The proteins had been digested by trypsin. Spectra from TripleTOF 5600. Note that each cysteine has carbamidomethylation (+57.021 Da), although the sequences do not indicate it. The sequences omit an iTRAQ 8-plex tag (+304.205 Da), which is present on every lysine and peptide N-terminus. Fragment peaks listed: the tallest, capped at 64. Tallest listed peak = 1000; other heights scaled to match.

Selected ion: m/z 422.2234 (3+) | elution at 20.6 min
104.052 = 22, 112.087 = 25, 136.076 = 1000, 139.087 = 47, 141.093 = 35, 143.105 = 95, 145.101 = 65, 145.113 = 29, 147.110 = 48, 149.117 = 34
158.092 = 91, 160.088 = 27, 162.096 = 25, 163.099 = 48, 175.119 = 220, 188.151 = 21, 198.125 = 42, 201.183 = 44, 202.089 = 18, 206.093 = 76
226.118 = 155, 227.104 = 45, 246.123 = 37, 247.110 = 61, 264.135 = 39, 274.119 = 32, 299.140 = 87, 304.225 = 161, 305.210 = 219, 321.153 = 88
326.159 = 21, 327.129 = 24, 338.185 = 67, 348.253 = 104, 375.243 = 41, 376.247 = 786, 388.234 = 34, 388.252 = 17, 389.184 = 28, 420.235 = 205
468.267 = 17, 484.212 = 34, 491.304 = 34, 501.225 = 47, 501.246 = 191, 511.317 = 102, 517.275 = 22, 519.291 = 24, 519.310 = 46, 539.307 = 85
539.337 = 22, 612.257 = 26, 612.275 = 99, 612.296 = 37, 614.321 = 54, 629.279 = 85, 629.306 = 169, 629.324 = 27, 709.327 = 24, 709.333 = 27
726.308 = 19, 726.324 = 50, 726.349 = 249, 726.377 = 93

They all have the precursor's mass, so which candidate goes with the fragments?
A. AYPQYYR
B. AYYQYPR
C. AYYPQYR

A fits best. The matched b and y ions number 7 for A, 4 for B and 5 for C.

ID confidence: near certain, 99%
Labelled peaks:
- immonium R-NH3, 112.09
- immonium Y, 136.08
- y1-NH3, 158.09
- y1, 175.12
- internal-PQ-CO, 198.13
- internal-PQ, 226.12
- tag ion, 305.21
- y2-NH3, 321.15
- y2, 338.19
- a1, 348.25
- b1, 376.25
- internal-YPQ, 389.18
- y3-NH3, 484.21
- y3, 501.25
- a2, 511.32
- b2, 539.31
- y4-NH3, 612.28
- y4, 629.31
- y5-NH3, 709.33
- y5, 726.35